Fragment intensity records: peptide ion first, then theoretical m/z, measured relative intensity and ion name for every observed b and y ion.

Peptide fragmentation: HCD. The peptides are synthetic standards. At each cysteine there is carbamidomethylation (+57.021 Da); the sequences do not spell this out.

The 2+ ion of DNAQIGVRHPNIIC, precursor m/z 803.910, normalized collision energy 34
m/z 179.05 (I 0.500) y1; m/z 230.08 (I 0.820) b2
m/z 292.13 (I 0.120) y2; m/z 301.11 (I 0.370) b3
m/z 429.17 (I 0.230) b4; m/z 496.26 (I 0.070) b9++
m/z 542.26 (I 0.060) b5; m/z 544.78 (I 0.080) b10++
m/z 599.28 (I 0.030) b6; m/z 601.80 (I 1.000) b11++
m/z 616.31 (I 0.090) y5; m/z 658.35 (I 0.250) b12++
m/z 689.37 (I 0.030) y12++; m/z 698.35 (I 0.020) b7
m/z 714.89 (I 0.070) b13++; m/z 753.37 (I 0.030) y6
m/z 854.45 (I 0.230) b8; m/z 909.47 (I 0.100) y7
m/z 991.51 (I 0.380) b9; m/z 1008.54 (I 0.040) y8
m/z 1065.56 (I 0.350) y9; m/z 1178.65 (I 0.210) y10
m/z 1202.60 (I 0.050) b11; m/z 1306.70 (I 0.050) y11
m/z 1315.69 (I 0.020) b12; m/z 1377.74 (I 0.030) y12

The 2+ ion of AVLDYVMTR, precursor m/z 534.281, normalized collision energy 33
m/z 171.11 (I 0.390) b2; m/z 175.12 (I 0.110) y1
m/z 276.17 (I 0.040) y2; m/z 284.20 (I 0.040) b3
m/z 399.22 (I 0.030) b4; m/z 407.21 (I 0.210) y3
m/z 506.28 (I 0.260) y4; m/z 562.29 (I 0.010) b5
m/z 669.34 (I 0.670) y5; m/z 784.37 (I 0.840) y6
m/z 897.45 (I 1.000) y7

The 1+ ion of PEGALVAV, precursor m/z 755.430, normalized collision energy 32
m/z 189.12 (I 0.030) y2; m/z 227.10 (I 0.260) b2
m/z 284.12 (I 0.420) b3; m/z 288.19 (I 0.020) y3
m/z 355.16 (I 0.980) b4; m/z 468.25 (I 1.000) b5
m/z 567.31 (I 0.420) b6; m/z 638.35 (I 0.160) b7

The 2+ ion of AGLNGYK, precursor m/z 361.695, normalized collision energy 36
m/z 129.07 (I 0.310) b2; m/z 147.11 (I 1.000) y1
m/z 242.15 (I 0.030) b3; m/z 310.18 (I 0.470) y2
m/z 367.20 (I 0.680) y3; m/z 481.24 (I 0.570) y4
m/z 594.32 (I 0.100) y5; m/z 651.35 (I 0.300) y6